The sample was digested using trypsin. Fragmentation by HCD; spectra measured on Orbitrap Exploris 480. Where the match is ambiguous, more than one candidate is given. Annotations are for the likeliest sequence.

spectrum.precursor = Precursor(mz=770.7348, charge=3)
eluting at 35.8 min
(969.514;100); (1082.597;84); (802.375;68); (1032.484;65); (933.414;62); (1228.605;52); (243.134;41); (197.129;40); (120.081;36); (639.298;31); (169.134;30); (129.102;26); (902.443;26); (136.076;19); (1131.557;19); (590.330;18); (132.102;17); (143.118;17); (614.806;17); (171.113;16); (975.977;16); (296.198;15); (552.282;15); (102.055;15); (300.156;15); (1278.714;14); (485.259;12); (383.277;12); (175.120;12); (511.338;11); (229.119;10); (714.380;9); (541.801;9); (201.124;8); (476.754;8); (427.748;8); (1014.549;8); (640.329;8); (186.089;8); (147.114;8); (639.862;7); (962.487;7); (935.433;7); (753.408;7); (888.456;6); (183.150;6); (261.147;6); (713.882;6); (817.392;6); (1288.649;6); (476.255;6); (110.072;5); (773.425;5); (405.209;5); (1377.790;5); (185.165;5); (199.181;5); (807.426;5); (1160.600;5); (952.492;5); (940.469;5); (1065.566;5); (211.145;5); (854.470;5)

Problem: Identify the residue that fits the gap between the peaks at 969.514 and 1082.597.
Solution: The difference is 113.083, which corresponds to leucine or isoleucine (L/I), residue mass 113.084.

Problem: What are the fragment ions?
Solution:
175.120 → y1
405.209 → y3
552.282 → y4
802.375 → y6
933.414 → y7
1032.484 → y8
1131.557 → y9
1228.605 → y10
614.806 → y10++
383.277 → b3
511.338 → b4
427.748 → b7++
969.514 → b8
485.259 → b8++
1082.597 → b9
541.801 → b9++
590.330 → b10++
1278.714 → b11
639.862 → b11++
1377.790 → b12
952.492 → b8-NH3
476.255 → b8-H2O++
476.754 → b8-NH3++
1065.566 → b9-NH3
169.134 → PV-CO internal
183.150 → LP-CO internal
197.129 → PV internal
201.124 → DL-CO internal
211.145 → LP internal
229.119 → DL internal
296.198 → PVV internal
102.055 → imm E
120.081 → imm F
136.076 → imm Y

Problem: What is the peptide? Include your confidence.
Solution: RLIQQNTDLPVVMYSFTER
Reliability: 0.99
Other possibilities: n/a

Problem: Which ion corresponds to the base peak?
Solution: The peak at m/z 969.514 is assigned to b8, which represents the first 8 residues (RLIQQNTD), charge 1+.